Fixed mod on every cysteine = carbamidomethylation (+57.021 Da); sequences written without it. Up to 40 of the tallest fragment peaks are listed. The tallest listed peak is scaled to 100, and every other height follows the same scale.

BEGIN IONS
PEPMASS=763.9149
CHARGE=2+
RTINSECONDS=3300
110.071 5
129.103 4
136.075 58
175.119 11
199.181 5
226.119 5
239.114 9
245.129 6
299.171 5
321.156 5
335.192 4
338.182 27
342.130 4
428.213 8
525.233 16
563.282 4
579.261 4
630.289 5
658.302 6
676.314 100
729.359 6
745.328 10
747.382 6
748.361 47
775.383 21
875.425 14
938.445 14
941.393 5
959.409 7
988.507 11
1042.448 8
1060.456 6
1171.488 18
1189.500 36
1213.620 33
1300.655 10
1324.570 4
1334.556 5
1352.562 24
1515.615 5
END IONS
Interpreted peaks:
ion	m/z
y7	875.425
y8 +I	988.507
y10 +PQ	1213.620
y11 +S	1300.655
y1-H2O	129.103
y6-NH3	745.328
a2	199.181
immonium H	110.071
immonium Y	136.075
Matches:
1) ILSPQIIGEEHYK [45%]
2) ILSPQILGEEHYK [45%]
Neutral mass: 1525.815 Da

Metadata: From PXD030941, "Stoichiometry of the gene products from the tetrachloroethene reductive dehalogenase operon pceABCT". The enzyme used for digestion was trypsin. For these measurements the instrument was Orbitrap Exploris 480.